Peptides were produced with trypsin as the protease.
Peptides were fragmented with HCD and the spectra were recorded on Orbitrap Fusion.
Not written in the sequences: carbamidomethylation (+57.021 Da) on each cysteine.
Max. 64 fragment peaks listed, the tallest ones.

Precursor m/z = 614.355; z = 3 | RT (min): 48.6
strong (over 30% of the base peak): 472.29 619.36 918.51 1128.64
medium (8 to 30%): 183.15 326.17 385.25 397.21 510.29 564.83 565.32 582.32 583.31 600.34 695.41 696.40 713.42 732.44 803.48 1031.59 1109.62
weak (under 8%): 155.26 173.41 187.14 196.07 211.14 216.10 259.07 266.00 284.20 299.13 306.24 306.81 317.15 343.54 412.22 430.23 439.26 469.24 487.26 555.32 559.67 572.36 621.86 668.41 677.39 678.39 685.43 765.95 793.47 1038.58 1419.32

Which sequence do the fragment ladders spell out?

Neutral precursor mass: 1840.043 Da, from m/z 614.355 at charge 3+.

In the y series, reading runs from the C-terminus and begins at water plus a proton (19.018):
y? 385.25: +366.23 = an unresolved gap
y? 472.29: +87.04 = S
y? 619.36: +147.07 = F
y? 732.44: +113.08 = L/I
y? 803.48: +71.04 = A
y? 918.51: +115.03 = D
y? 1031.59: +113.08 = L/I
y? 1128.64: +97.05 = P
Remainder from the last y ion to MH+: 712.41 = an unresolved gap

b fragments, read from the N-terminus, starting with one proton (1.007):
b2 216.10: +215.09 = a gap that may be N + T, or Q + S (this step gives no order)
b3 317.15: +101.05 = T
b4 430.23: +113.08 = L/I
b5 487.26: +57.03 = G
b6 600.34: +113.08 = L/I
b7 713.42: +113.08 = L/I
b? 1038.58: +325.16 = an unresolved gap
b? 1109.62: +71.04 = A

Together the steps give (215.09 Da)TLGLLPLDALFS(366.23 Da), with each open stretch written as its mass. I and L are not distinguished.

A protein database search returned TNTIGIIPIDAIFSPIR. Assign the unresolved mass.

TN accounts for the 215.09 gap (calc. 215.091).
PIR accounts for the 366.23 gap (calc. 366.238).
Whole peptide: calculated 1840.046 Da, measured 1840.043.

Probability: 99%
Marked peaks: int. IP-CO (183.15), int. IP (211.14), b2 (216.10), int. IGI (284.20), b3-H2O (299.13), b3 (317.15), int. PID (326.17), y3 (385.25), int. PIDA (397.21), b4-H2O (412.22), b4 (430.23), int. IPID (439.26), b5-H2O (469.24), y4 (472.29), b5 (487.26), int. PIDAI (510.29), y10++ (564.83), b6-H2O (582.32), b6-NH3 (583.31), b6 (600.34), y5 (619.36), a7 (685.43), b7-H2O (695.41), b7-NH3 (696.40), b7 (713.42), y6 (732.44), y7 (803.48), y8 (918.51), y9 (1031.59), b10 (1038.58), b11 (1109.62), y10 (1128.64)